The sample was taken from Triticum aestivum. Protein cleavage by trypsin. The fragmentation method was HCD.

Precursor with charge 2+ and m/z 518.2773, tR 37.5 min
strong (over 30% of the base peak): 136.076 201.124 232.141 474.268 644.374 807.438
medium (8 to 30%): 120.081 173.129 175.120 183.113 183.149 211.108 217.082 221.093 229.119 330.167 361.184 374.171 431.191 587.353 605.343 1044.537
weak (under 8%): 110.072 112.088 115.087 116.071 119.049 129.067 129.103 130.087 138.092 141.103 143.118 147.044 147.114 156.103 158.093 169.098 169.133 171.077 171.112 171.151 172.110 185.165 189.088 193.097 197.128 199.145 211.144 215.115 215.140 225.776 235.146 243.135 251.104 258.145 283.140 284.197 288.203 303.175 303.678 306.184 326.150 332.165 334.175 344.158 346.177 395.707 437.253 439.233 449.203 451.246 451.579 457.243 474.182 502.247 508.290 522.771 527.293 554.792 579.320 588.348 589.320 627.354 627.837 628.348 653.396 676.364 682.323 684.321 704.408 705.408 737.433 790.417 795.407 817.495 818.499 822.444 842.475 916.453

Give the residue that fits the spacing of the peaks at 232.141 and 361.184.
For a gap of 129.043, the match is glutamate (E), with residue mass 129.043.

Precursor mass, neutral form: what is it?
The expression (m/z − 1.00728) × 2 evaluates to 1034.540 Da.

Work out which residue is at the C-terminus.
Arginine (R).

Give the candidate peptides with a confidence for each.
#1 EVYGILEGR (confidence 0.99)

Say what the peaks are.
| m/z | ion |
|---|---|
| 112.088 | immonium R-NH3 |
| 136.076 | immonium Y |
| 143.118 | internal GI-CO |
| 158.093 | y1-NH3 |
| 171.112 | internal GI |
| 175.120 | y1 |
| 193.097 | internal YG-CO |
| 201.124 | a2 |
| 211.108 | b2-H2O |
| 215.115 | y2-NH3 |
| 215.140 | internal LE-CO |
| 221.093 | internal YG |
| 229.119 | b2 |
| 232.141 | y2 |
| 243.135 | internal LE |
| 284.197 | internal GIL |
| 334.175 | internal YGI |
| 344.158 | y3-NH3 |
| 361.184 | y3 |
| 374.171 | b3-H2O |
| 395.707 | y7-NH3^2 |
| 431.191 | b4-H2O |
| 449.203 | b4 |
| 457.243 | y4-NH3 |
| 474.268 | y4 |
| 587.353 | y5 |
| 627.354 | y6-NH3 |
| 644.374 | y6 |
| 790.417 | y7-NH3 |
| 807.438 | y7 |
Probably mixed in: TDLVPAYVR, charge 2, m/z 517.29; its peaks: b2 217.082, b3 330.167, y3 437.253, y4 508.290, y5 605.343, y6 704.408, y7 817.495